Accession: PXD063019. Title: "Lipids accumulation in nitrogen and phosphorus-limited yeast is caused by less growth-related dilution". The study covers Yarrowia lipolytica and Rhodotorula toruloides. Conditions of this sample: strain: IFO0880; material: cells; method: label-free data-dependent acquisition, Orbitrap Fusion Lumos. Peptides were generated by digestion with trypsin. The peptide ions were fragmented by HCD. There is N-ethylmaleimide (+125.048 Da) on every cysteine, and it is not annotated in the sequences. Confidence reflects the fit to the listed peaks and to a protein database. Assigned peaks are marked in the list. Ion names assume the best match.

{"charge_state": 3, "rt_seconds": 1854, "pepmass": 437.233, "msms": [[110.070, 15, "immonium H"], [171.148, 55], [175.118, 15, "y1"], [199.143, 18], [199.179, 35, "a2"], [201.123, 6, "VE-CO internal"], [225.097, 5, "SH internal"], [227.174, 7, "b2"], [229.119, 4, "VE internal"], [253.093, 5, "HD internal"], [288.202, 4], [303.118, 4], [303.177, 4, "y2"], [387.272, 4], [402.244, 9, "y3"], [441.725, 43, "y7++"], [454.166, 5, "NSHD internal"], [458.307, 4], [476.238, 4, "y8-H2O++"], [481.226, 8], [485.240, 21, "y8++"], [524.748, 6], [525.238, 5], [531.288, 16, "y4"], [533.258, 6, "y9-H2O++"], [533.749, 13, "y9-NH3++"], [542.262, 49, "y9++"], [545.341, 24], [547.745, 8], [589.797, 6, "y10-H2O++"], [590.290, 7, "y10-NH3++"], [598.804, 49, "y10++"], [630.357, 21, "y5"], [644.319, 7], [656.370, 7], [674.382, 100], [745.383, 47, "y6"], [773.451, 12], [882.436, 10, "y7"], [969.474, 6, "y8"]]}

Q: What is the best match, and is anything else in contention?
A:
#1 LLNSHDVEVQR, probability 99%

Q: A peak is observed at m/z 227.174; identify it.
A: You are looking at b2 at m/z 227.174, which corresponds to the first 2 residues (LL), charge 1+.

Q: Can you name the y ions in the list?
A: y1, y2, y3, y4, y5, y6, y7, y8, y9 and y10.

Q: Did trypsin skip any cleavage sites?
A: None present.

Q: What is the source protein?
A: Vacuolar protein 8 (RHTO0S_33e00584g, A0A061BIJ2, Rhodotorula toruloides), residues 94 to 104 (not unique: other genes encoding it, 2).